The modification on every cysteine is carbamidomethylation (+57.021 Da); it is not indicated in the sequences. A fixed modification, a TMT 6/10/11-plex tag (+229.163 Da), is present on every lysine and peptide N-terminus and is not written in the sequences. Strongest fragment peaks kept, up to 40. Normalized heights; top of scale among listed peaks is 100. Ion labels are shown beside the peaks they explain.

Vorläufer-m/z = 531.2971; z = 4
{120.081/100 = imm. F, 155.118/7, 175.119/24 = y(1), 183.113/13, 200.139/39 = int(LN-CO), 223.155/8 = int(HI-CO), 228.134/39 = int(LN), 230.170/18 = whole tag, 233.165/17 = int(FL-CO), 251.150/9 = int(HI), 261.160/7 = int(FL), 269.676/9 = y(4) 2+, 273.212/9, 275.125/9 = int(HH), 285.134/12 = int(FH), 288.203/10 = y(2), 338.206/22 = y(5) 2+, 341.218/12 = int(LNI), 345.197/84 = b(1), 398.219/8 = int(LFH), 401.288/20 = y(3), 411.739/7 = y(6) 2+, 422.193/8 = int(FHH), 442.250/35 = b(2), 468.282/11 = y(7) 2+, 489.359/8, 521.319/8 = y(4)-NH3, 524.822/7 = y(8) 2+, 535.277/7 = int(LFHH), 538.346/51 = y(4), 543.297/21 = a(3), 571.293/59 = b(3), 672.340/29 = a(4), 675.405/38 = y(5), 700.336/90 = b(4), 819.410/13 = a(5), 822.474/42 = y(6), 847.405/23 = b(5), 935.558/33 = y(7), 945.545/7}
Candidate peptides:
1. DPEEFLNILFHHILR, probability 99%
Modified residues: only the fixed ones
Molecular formula: C97[13C]4H153N24[15N]O25
Calculated monoisotopic mass: 2121.1574 Da
Precursor mass error: +0.9 ppm
Matched intensity: 96%
Source protein: Ubiquitin carboxyl-terminal hydrolase CYLD (CYLD, Q9NQC7)
Residues: 681-695

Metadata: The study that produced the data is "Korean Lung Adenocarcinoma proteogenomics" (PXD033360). Organism(s): Homo sapiens. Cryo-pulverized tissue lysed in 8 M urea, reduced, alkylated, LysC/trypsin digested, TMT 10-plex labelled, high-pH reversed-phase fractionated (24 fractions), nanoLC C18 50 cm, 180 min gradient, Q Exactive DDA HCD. The sample: material: lung tissue; clinical group: never-smoker lung adenocarcinoma without EGFR or ALK alteration; extract: tryptic peptides, high-pH reversed-phase fraction, global proteome; fraction: 3. Digestion enzyme: trypsin. Note that the data were acquired on Q Exactive with HCD fragmentation.